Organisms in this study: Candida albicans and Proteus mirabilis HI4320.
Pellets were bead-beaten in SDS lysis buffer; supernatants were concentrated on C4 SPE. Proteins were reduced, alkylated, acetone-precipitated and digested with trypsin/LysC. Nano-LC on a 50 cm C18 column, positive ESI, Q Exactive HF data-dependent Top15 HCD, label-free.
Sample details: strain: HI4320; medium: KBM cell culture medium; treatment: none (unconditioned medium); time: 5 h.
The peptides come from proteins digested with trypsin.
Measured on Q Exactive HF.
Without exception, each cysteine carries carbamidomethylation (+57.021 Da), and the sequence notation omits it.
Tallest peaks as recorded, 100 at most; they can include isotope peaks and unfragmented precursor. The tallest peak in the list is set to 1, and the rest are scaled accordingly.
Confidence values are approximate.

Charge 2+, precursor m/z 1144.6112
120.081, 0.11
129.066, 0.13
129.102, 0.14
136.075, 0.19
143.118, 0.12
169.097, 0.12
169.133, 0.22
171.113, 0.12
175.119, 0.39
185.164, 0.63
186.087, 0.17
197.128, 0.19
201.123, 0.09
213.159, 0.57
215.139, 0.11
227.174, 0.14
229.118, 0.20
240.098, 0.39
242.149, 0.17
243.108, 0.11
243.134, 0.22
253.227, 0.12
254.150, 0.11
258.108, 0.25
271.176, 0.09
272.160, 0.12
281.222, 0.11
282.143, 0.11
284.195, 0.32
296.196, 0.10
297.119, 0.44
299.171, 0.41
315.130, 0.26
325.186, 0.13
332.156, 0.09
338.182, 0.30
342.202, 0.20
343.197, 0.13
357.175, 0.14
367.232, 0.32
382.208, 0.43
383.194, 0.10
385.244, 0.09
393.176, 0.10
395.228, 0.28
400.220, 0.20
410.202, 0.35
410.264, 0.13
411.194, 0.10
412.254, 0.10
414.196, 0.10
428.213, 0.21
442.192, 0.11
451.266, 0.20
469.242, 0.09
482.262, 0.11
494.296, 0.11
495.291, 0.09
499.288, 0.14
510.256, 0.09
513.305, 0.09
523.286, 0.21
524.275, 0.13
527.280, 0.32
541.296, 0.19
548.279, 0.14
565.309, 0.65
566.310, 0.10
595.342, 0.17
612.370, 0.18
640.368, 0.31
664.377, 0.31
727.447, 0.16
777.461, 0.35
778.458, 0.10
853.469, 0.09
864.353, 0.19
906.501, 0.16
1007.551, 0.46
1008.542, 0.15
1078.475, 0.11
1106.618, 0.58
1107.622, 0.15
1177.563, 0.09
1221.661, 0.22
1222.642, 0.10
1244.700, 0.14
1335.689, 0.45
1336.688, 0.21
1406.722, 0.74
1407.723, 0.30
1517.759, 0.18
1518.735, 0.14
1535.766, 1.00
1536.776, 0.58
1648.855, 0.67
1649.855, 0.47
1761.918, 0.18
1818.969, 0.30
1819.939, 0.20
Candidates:
1. LVEQGLIEANDVTELVNLYR [confident]
Elemental formula: C101H166N26O34
Share of listed intensity explained: 69%
Cleavages seen: 17 of 19
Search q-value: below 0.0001
Species: Proteus mirabilis
Residues the ladder does not order: L1-V2, N10-D11
Fragment assignments:
1535.766: y13
1406.722: y12
1648.855: y14
565.309: y4
185.164: a2
1536.776: y13+i
1106.618: y9
213.159: b2
1649.855: y14+i
1007.551: y8
1335.689: y11
297.119: EQG-H2O internal
299.171: QGL internal
175.119: y1
240.098: EQ-H2O internal
777.461: y6
284.195: GLI internal
527.280: b5
640.368: b6
664.377: y5
1407.723: y12+i
338.182: y2
1818.969: y16
315.130: EQG internal
258.108: EQ internal
243.134: IE internal
428.213: EQGL internal
1336.688: y11+i
342.202: b3
229.118: VE internal
451.266: y3
1819.939: b17-H2O
136.075: imm. Y
1517.759: y13-H2O
612.370: a6
186.087: QG internal
906.501: y7
1107.622: y9+i
1518.735: y13-NH3
548.279: y4-NH3
357.175: VEQ internal
227.174: LI internal
499.288: a5
143.118: GL-CO internal
171.113: GL internal
215.139: IE-CO internal
414.196: VEQG internal
412.254: QGLI internal
778.458: y6+i
566.310: y4+i
510.256: b5-NH3
201.123: VT internal